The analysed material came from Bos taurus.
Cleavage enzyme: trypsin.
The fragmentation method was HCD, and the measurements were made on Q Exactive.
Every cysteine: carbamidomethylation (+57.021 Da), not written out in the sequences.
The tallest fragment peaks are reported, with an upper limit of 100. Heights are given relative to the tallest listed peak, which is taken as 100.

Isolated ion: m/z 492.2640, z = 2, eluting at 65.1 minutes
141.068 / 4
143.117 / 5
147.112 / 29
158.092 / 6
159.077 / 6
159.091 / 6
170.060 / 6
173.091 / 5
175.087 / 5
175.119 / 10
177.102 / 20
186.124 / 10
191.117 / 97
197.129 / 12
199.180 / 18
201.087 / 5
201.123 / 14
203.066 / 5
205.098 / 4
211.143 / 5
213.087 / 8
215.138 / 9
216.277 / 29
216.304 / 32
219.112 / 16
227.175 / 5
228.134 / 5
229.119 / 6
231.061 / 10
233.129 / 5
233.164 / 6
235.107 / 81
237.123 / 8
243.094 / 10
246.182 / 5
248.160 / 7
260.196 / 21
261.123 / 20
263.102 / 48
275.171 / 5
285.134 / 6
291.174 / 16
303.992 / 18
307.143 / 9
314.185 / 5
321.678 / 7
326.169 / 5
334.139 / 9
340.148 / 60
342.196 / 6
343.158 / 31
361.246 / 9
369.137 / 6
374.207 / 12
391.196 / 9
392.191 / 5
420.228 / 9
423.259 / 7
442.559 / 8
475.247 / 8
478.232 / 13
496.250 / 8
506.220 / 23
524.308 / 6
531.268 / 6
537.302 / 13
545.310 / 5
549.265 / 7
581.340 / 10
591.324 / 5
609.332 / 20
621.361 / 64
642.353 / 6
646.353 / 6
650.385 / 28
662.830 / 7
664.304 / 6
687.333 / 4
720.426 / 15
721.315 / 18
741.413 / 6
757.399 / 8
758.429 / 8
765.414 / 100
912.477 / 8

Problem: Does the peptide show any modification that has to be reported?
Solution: No reportable modification.

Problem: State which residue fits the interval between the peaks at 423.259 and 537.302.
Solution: Measured gap 114.043 versus residue mass 114.043: a match to asparagine (N).

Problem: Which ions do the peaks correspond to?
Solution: 147.112 y1, 260.196 y2, 423.259 y3, 537.302 y4, 650.385 y5, 765.414 y6, 912.477 y7, 219.112 b2, 334.139 b3, 374.207 y6-H2O++, 191.117 a2, 343.158 internal DIN, 391.196 internal INY, 506.220 internal DINY

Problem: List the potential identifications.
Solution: AFDINYIK (confidence 0.99)

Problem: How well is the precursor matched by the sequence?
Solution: Since the calculated m/z is 492.2635, the error works out to +1.1 ppm.

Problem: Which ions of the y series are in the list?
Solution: y1, y2, y3, y4, y5, y6 and y7.

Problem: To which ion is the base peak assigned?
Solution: That peak, m/z 765.414, is y6: the last 6 residues (DINYIK), charge 1+.

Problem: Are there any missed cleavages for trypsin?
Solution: No, none.